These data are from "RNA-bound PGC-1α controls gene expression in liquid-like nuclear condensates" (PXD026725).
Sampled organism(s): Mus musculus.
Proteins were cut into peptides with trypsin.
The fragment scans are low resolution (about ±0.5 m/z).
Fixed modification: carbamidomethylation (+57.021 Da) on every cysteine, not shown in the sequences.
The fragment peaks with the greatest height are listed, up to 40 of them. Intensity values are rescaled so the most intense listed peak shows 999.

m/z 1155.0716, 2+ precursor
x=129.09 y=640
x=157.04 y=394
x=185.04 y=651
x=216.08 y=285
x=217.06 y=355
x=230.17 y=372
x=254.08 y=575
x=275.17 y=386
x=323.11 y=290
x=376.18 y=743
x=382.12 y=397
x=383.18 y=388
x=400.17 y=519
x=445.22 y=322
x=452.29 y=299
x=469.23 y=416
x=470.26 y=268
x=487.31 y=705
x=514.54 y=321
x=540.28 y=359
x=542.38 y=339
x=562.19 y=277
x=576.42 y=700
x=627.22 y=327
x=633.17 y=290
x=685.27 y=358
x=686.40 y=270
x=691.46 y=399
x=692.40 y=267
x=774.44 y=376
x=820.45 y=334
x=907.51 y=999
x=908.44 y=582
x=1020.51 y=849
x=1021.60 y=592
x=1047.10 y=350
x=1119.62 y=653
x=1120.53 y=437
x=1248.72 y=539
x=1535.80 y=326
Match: ESPSSQSASSLEVLSEDTVTKK
Assignment confidence: secure, 99%
Other contenders: none
Cleavages seen: 11 of 21
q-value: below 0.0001
Residues whose order the peaks leave open: E1-S2, P3-A8, S9-L11, T18-V19
Fragment annotation:
129.09	y1-H2O+
217.06	b2+
275.17	y2+
376.18	y3+
576.42	y5+
685.27	b7-H2O+
691.46	y6+
774.44	b8+
820.45	y7+
907.51	y8+
908.44	y8+ isotope
1020.51	y9+
1021.60	y9+ isotope
1047.10	y20++
1119.62	y10+
1120.53	y10+ isotope
1248.72	y11+
1535.80	y14+